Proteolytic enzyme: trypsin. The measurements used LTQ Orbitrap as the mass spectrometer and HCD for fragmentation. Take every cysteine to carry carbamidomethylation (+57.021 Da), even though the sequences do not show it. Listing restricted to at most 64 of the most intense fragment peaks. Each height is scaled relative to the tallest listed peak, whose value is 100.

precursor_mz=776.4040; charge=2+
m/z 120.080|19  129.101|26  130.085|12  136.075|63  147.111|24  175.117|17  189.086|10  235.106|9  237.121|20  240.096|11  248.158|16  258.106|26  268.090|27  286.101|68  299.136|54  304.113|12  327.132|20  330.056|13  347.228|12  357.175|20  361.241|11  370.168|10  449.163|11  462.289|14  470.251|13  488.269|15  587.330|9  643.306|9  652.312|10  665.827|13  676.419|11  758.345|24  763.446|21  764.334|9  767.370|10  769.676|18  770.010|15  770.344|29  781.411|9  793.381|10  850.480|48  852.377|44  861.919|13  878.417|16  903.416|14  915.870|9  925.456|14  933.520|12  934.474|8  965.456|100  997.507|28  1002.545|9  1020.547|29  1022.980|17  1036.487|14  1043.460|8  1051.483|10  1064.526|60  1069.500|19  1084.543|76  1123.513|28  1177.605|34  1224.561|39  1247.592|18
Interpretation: STSVLVINCGSSSIK
Probability: 99%
Competing matches: n/a
Monoisotopic mass: 1550.7974 Da | Intensity explained: 29% | Backbone bonds with an ion: 7 of 14 | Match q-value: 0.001
Ion assignments:
- y9, 965.46
- y10, 1064.53
- y8, 852.38
- y11, 1177.61
- b3-18, 258.11
- y1-18, 129.10
- y1, 147.11
- b4-18, 357.18
- b5, 488.27
- b5-18, 470.25
- y1-17, 130.09
- y3, 347.23
- b2, 189.09
- b6, 587.33
Probably co-isolated: DSTYSM[Oxidation]SSTLTLTK/2 at m/z 775.86, with y2 248.16, y3 361.24, y4 462.29, y6 676.42, y7 763.45, y8 850.48, y9 997.51, y10 1084.54